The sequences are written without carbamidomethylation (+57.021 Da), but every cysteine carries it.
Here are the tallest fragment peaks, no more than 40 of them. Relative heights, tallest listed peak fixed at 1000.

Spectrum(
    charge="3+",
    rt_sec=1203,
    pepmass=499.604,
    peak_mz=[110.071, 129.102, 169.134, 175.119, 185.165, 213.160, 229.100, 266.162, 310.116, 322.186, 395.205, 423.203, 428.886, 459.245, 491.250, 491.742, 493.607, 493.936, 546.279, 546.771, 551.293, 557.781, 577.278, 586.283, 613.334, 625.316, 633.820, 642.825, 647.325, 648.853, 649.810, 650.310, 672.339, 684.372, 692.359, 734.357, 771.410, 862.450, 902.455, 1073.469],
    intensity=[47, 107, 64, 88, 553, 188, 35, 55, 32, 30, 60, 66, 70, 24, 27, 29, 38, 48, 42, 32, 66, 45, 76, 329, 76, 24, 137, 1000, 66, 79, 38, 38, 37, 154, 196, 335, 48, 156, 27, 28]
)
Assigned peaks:
175.119 y1
322.186 y2
459.245 y3
546.279 y4
647.325 y5
734.357 y6
862.450 y7
586.283 y10^2
642.825 y11^2
428.886 y11^3
692.359 y12^2
213.160 b2
491.250 y8-H2O^2
491.742 y8-NH3^2
577.278 y10-H2O^2
633.820 y11-H2O^2
185.165 a2
266.162 int(HK)
310.116 int(GDH)
110.071 immonium H
Best hit: LVIGDHKSTSHFR [very high, 99%]
Mods: none | Chemical formula: C66H105N21O19 | Calculated monoisotopic mass: 1495.7896 Da | Matched intensity: 76% | Cleavages seen: 10 of 12 | Protein: Small acidic protein (SMAP, O00193)

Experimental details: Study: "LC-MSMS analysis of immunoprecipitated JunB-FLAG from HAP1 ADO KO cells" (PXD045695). Sample species: Homo sapiens. Conditions of this sample: strain: HAP1; material: cells; genotype: ADO knockout, transfected with JUNB-FLAG plasmid; health: chronic myelogenous leukemia derived cell line; treatment: non-targeting control siRNA; dose: 25 nM siRNA; medium: IMDM; extract: JUNB-FLAG immunoprecipitation (Flag-Trap), Arg-C digest. These are HCD spectra acquired on Orbitrap Eclipse.